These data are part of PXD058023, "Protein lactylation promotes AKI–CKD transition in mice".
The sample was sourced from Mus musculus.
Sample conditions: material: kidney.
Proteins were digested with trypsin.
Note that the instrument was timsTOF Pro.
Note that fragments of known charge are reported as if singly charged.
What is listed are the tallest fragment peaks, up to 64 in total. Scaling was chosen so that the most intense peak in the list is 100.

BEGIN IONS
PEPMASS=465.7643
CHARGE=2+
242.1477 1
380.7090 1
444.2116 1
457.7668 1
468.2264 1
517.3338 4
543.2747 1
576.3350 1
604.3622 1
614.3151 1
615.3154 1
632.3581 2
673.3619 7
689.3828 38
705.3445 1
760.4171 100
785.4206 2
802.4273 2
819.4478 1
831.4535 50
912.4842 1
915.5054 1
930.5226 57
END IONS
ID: VAAGDK[Lactyl]VAK (confidence 0.70)
Observed mass: 929.514 Da
Ions assigned:
242.15 b3
380.71 y7(2+)
517.33 y4
614.32 b6
632.36 y5
689.38 y6
760.42 y7
831.45 y8
930.52 prec